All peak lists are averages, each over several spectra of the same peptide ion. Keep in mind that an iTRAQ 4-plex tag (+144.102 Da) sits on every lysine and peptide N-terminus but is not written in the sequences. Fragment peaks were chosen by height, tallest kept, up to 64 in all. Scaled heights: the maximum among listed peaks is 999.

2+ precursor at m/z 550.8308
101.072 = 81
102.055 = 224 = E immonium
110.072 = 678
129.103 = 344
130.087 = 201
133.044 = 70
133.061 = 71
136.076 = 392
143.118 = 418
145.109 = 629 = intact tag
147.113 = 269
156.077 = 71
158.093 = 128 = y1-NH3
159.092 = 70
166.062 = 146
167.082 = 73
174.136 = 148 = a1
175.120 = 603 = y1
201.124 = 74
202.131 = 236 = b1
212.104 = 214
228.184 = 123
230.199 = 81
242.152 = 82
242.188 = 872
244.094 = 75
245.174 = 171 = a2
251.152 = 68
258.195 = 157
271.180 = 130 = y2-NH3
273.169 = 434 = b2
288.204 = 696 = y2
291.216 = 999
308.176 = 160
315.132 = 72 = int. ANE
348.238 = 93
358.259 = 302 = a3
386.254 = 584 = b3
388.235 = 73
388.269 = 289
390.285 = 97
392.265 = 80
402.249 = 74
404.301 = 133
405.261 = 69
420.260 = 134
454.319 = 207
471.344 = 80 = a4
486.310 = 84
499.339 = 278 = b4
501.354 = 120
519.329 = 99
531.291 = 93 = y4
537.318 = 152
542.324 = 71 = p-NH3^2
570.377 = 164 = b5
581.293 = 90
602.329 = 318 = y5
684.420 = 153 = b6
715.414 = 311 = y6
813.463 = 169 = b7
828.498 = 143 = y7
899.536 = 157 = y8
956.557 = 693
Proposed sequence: GALLANEIR
Est. probability: 99%
Theoretical neutral mass: 1099.6471 Da

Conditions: Sample species: Plasmodium falciparum. Note that fragmentation was by HCD.